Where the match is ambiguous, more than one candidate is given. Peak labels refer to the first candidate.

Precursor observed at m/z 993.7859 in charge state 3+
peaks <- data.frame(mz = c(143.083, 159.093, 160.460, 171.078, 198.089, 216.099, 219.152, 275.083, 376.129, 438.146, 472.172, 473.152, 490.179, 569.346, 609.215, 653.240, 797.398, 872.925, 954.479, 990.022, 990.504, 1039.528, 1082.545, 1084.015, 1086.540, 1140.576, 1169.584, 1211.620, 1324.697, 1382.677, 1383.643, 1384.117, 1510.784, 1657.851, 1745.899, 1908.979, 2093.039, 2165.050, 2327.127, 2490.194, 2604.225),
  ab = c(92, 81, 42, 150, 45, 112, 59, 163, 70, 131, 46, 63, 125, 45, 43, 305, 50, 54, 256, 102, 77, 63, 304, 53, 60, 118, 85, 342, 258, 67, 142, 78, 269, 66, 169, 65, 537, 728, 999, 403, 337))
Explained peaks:
- y6, 797.398
- y8, 1039.528
- y9, 1140.576
- y10, 1211.620
- y11, 1324.697
- y12, 1510.784
- y13, 1657.851
- y15^2, 954.479
- y17, 2093.039
- y18^2, 1082.545
- y19, 2327.127
- y20, 2490.194
- y21, 2604.225
- b2, 216.099
- b3, 376.129
- b4, 490.179
- b5, 653.240
- b2-18, 198.089
- b4-18, 472.172
- b4-17, 473.152
- int. C[Carbamidomethyl]N, 275.083
- int. C[Carbamidomethyl]NY, 438.146
- W immonium, 159.093
Interpretation: [Carbamidomethyl]-GTC[Carbamidomethyl]NYYANAYSFWLATIERSEMFK
Reliability: 70%
Close rivals: none of these (30%)

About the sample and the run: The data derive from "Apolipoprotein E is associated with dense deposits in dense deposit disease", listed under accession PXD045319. The analysed material came from Homo sapiens. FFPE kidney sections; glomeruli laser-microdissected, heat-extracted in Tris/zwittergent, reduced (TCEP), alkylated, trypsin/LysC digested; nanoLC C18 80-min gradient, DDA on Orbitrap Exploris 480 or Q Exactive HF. Proteolysis was carried out with trypsin.